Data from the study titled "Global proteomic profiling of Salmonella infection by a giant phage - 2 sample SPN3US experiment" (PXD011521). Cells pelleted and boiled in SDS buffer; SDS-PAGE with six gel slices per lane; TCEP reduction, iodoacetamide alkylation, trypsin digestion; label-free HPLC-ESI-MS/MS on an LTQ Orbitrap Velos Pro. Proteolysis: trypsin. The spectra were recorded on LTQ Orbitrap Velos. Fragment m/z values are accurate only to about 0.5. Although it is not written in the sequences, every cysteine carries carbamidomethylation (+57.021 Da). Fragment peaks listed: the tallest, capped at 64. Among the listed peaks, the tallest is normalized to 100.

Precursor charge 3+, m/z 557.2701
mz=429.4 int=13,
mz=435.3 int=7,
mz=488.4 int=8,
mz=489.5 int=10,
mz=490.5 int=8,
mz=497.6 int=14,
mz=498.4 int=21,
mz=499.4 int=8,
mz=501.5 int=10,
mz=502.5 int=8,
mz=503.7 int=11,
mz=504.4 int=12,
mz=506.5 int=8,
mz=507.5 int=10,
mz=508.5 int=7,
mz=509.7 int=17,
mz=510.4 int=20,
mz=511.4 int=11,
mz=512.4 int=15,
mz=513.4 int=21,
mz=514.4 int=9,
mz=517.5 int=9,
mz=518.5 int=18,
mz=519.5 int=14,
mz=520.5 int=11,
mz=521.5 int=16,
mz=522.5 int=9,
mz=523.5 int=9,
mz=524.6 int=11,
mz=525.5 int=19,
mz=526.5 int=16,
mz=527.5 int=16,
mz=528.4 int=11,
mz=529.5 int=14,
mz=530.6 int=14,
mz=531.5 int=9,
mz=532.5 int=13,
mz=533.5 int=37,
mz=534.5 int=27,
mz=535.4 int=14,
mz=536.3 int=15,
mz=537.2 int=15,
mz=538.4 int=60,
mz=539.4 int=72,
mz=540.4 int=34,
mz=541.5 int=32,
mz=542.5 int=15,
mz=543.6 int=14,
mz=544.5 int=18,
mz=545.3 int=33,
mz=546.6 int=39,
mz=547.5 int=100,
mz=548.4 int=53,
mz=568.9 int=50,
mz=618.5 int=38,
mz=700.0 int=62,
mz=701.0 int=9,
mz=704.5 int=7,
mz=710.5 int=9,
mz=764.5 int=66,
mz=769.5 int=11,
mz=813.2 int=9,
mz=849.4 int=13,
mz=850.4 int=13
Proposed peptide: AAQ[+0.9840]YVAAHPGEVCPAK (confidence 0.95)
Modified residues: deamidation on Q3 | Matched intensity: 21% | Bond coverage: 6 of 15 | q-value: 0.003 | Observed mass: 1668.788 Da | Residues whose order the peaks leave open: A7-H8, P9-K16
Fragment matches:
764.5  y14++
700.0  y13++
568.9  y11++
618.5  y12++
533.5  y10++
429.4  y8++
435.3  b4